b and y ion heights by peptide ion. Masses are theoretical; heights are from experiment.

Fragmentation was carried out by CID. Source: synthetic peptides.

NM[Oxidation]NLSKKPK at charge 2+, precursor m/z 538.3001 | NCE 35
244.166 | 0.72 y_2
262.086 | 0.31 b_2
372.261 | 0.39 y_3
376.129 | 0.22 b_3
407.761 | 0.11 y_7^2+
416.721 | 0.07 b_7^2+
465.247 | 0.17 b_8^2+
481.279 | 0.28 y_8^2+
489.213 | 1.00 b_4
500.355 | 0.17 y_4
576.245 | 0.13 b_5
587.388 | 0.52 y_5
700.472 | 0.24 y_6
704.340 | 0.15 b_6
814.515 | 0.65 y_7
832.435 | 1.00 b_7
929.487 | 0.04 b_8

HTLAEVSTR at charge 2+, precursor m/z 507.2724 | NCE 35
175.119 | 0.02 y_1
239.114 | 0.41 b_2
276.167 | 0.02 y_2
352.198 | 0.05 b_3
363.199 | 0.05 y_3
423.235 | 0.06 b_4
438.743 | 0.02 y_8^2+
462.267 | 0.17 y_4
552.278 | 0.09 b_5
591.310 | 0.12 y_5
651.346 | 0.04 b_6
662.347 | 0.34 y_6
738.378 | 0.01 b_7
775.431 | 1.00 y_7
839.426 | 0.01 b_8
876.479 | 0.45 y_8

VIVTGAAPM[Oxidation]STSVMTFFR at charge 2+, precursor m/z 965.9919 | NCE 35
469.256 | 0.05 y_3
541.334 | 0.05 b_6
570.303 | 0.06 y_4
612.372 | 0.16 b_7
660.310 | 0.03 y_11^2+
695.828 | 0.02 y_12^2+
701.344 | 0.10 y_5
709.424 | 0.01 b_8
759.858 | 0.02 y_14^2+
800.412 | 0.03 y_6
810.381 | 0.11 y_15^2+
856.460 | 0.02 b_9
859.916 | 0.14 y_16^2+
887.444 | 0.06 y_7
916.458 | 0.03 y_17^2+
943.492 | 0.04 b_10
988.492 | 0.02 y_8
1044.539 | 0.03 b_11
1075.524 | 0.03 y_9
1131.571 | 0.01 b_12
1230.640 | 0.03 b_13
1319.612 | 1.00 y_11
1361.680 | 0.05 b_14
1390.649 | 0.20 y_12
1461.687 | 0.06 y_13
1462.728 | 0.03 b_15
1518.708 | 0.05 y_14
1609.796 | 0.03 b_16
1619.756 | 0.03 y_15
1756.865 | 0.02 b_17

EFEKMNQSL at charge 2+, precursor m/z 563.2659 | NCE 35
219.134 | 0.61 y_2
277.118 | 0.09 b_2
333.152 | 0.02 b_5^2+
347.193 | 0.23 y_3
360.689 | 0.07 y_6^2+
390.173 | 0.02 b_6^2+
406.161 | 0.07 b_3
425.210 | 0.05 y_7^2+
454.203 | 0.09 b_7^2+
461.235 | 0.52 y_4
497.719 | 1.00 b_8^2+
498.745 | 0.27 y_8^2+
534.256 | 0.09 b_4
592.276 | 0.25 y_5
665.296 | 0.09 b_5
720.371 | 0.45 y_6
779.339 | 0.07 b_6
849.413 | 0.23 y_7
907.398 | 0.25 b_7
994.430 | 0.07 b_8

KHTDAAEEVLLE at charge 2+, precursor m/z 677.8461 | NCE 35
261.145 | 0.07 y_2
374.229 | 0.02 y_3
482.236 | 0.02 b_4
491.235 | 0.10 b_9^2+
547.777 | 0.45 b_10^2+
553.273 | 0.01 b_5
602.340 | 0.01 y_5
604.320 | 1.00 b_11^2+
613.799 | 0.04 y_11^2+
624.310 | 0.03 b_6
753.353 | 0.04 b_7
873.456 | 0.02 y_8
882.395 | 0.03 b_8
981.464 | 0.14 b_9
1094.548 | 0.21 b_10
1207.632 | 0.02 b_11
1226.590 | 0.02 y_11

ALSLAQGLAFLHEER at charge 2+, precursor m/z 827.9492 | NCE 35
272.160 | 0.07 b_3
304.162 | 0.09 y_2
385.245 | 0.05 b_4
433.204 | 0.19 y_3
451.230 | 0.05 y_7^2+
456.282 | 0.13 b_5
507.772 | 0.02 y_8^2+
536.283 | 0.06 y_9^2+
570.263 | 0.68 y_4
584.340 | 0.10 b_6
600.312 | 0.09 y_10^2+
611.851 | 0.03 b_12^2+
635.831 | 0.16 y_11^2+
641.362 | 0.15 b_7
676.372 | 0.03 b_13^2+
683.347 | 0.64 y_5
692.373 | 0.33 y_12^2+
735.889 | 0.44 y_13^2+
740.893 | 0.09 b_14^2+
754.446 | 0.16 b_8
792.431 | 0.19 y_14^2+
830.416 | 0.03 y_6
901.453 | 0.79 y_7
972.551 | 0.12 b_10
1014.537 | 0.31 y_8
1071.558 | 1.00 y_9
1085.635 | 0.12 b_11
1199.617 | 0.45 y_10
1222.694 | 0.22 b_12
1270.654 | 0.25 y_11
1351.737 | 0.11 b_13
1383.738 | 0.02 y_12
1470.770 | 0.02 y_13
1480.779 | 0.18 b_14

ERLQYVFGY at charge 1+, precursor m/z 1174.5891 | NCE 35
386.171 | 0.01 y_3
399.235 | 0.02 b_3
527.294 | 0.05 b_4
648.303 | 0.01 y_5
690.357 | 0.06 b_5
789.425 | 0.08 b_6
936.494 | 0.09 b_7
993.515 | 0.32 b_8
1045.547 | 1.00 y_8

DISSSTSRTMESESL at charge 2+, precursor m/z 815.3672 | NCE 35
316.150 | 0.02 b_3
348.177 | 0.03 y_3
417.701 | 0.08 b_8^2+
435.209 | 0.11 y_4
490.214 | 0.01 b_5
564.251 | 0.11 y_5
570.764 | 0.02 y_10^2+
591.262 | 0.02 b_6
598.267 | 0.09 b_11^2+
641.783 | 0.07 b_12^2+
657.796 | 0.02 y_12^2+
678.294 | 0.02 b_7
695.292 | 0.08 y_6
701.312 | 0.15 y_13^2+
706.304 | 0.38 b_13^2+
749.820 | 1.00 b_14^2+
757.854 | 0.02 y_14^2+
796.339 | 0.14 y_7
834.395 | 0.23 b_8
935.443 | 0.13 b_9
952.440 | 0.05 y_8
1039.472 | 0.07 y_9
1066.483 | 0.32 b_10
1140.520 | 0.04 y_10
1195.526 | 0.62 b_11
1227.552 | 0.03 y_11
1282.558 | 0.15 b_12
1314.584 | 0.04 y_12
1401.616 | 0.02 y_13
1411.601 | 0.24 b_13

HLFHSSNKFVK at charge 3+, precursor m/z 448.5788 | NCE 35
147.113 | 0.12 y_1
246.181 | 0.06 y_2
251.150 | 0.53 b_2
268.142 | 0.53 b_4^2+
311.658 | 0.41 b_5^2+
355.174 | 0.06 b_6^2+
393.250 | 0.12 y_3
398.219 | 0.24 b_3
405.229 | 0.53 y_7^2+
412.196 | 0.12 b_7^2+
473.759 | 0.12 y_8^2+
476.243 | 0.18 b_8^2+
521.345 | 0.06 y_4
535.278 | 0.35 b_4
547.293 | 0.47 y_9^2+
549.778 | 0.35 b_9^2+
599.312 | 1.00 b_10^2+
603.835 | 0.41 y_10^2+
635.388 | 0.18 y_5
722.420 | 0.24 y_6
809.452 | 0.24 y_7

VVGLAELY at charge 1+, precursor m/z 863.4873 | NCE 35
295.165 | 0.01 y_2
369.250 | 0.03 b_4
424.208 | 0.02 y_3
440.287 | 0.06 b_5
495.245 | 0.02 y_4
569.329 | 0.28 b_6
608.329 | 0.01 y_5
665.350 | 0.08 y_6
682.413 | 1.00 b_7

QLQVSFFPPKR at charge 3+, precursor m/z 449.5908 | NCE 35
249.163 | 0.25 y_4^2+
322.698 | 0.12 y_5^2+
396.232 | 0.17 y_6^2+
400.267 | 0.08 y_3
439.748 | 1.00 y_7^2+
489.282 | 0.50 y_8^2+
497.319 | 0.33 y_4
553.311 | 0.33 y_9^2+
609.853 | 0.04 y_10^2+

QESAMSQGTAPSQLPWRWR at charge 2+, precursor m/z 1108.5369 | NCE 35
361.198 | 0.03 y_2
517.299 | 0.08 y_3
547.218 | 0.01 b_5
613.333 | 0.02 y_9^2+
648.852 | 0.02 y_10^2+
699.375 | 0.01 y_11^2+
727.886 | 0.05 y_12^2+
762.309 | 0.01 b_7
791.916 | 0.04 y_13^2+
800.431 | 0.07 y_5
835.432 | 0.06 y_14^2+
900.952 | 0.05 y_15^2+
913.516 | 0.05 y_6
920.378 | 0.02 b_9
936.470 | 0.04 y_16^2+
979.986 | 1.00 y_17^2+
991.415 | 0.02 b_10
1021.481 | 0.07 b_18^2+
1041.574 | 0.04 y_7
1044.508 | 0.11 y_18^2+
1225.659 | 0.09 y_9
1296.696 | 0.03 y_10
1303.558 | 0.01 b_13
1397.744 | 0.01 y_11
1416.642 | 0.02 b_14
1454.765 | 0.01 y_12
1855.876 | 0.03 b_17